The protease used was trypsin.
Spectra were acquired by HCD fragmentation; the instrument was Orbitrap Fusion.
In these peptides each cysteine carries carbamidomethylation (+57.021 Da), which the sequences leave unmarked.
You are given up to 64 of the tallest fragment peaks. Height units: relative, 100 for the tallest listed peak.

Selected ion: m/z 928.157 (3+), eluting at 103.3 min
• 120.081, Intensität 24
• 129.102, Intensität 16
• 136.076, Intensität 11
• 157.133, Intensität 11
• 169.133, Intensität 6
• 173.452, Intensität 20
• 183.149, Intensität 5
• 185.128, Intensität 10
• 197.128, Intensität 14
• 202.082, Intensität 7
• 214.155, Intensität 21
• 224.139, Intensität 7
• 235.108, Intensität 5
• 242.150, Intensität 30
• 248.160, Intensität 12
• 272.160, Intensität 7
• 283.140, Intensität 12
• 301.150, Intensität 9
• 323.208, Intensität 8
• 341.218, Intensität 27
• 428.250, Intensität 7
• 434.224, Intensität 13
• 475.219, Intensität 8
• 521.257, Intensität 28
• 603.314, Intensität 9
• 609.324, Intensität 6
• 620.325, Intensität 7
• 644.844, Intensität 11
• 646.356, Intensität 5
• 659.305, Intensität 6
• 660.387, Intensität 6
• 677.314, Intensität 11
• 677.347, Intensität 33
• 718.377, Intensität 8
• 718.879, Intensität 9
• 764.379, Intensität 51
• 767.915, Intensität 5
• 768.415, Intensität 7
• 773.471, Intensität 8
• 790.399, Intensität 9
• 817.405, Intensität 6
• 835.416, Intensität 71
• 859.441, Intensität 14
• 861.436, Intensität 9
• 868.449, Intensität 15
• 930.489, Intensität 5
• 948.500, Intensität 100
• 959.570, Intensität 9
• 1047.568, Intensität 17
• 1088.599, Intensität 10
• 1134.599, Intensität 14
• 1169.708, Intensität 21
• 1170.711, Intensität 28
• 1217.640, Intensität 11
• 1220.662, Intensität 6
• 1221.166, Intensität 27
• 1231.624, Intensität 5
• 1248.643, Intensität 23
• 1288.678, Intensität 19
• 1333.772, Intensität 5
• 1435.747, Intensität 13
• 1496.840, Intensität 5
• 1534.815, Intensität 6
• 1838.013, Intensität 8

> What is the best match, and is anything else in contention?
1. ALSFEEIAKVEAFVNSVIASGVSGETK 99%

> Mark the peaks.
m/z 248.160: y2
m/z 434.224: y4
m/z 521.257: y5
m/z 620.325: y6
m/z 677.347: y7
m/z 764.379: y8
m/z 835.416: y9
m/z 948.500: y10
m/z 1047.568: y11
m/z 1134.599: y12
m/z 1248.643: y13
m/z 185.128: b2
m/z 272.160: b3
m/z 677.314: b6
m/z 790.399: b7
m/z 861.436: b8
m/z 1088.599: b10
m/z 1217.640: b11
m/z 609.324: b11^2+
m/z 1288.678: b12
m/z 644.844: b12^2+
m/z 1435.747: b13
m/z 718.377: b13^2+
m/z 1534.815: b14
m/z 767.915: b14^2+
m/z 868.449: b16^2+
m/z 129.102: y1-18
m/z 817.405: y9-18
m/z 930.489: y10-18
m/z 1231.624: y13-17
m/z 659.305: b6-18
m/z 859.441: b16-18^2+
m/z 157.133: a2
m/z 202.082: internal NS
m/z 235.108: internal SF
m/z 283.140: internal VNS-18
m/z 301.150: internal VNS
m/z 428.250: internal AKVE
m/z 120.081: F immonium
m/z 718.879: b13^2+ 13C
m/z 768.415: b14^2+ 13C
Probably mixed in: QLVPVYDKPMIYYPLSVLMLAGIR/3 at m/z 927.18, with b2 242.150, b3 341.218, y6 660.387, y7 773.471, y9 959.570, y11 1169.708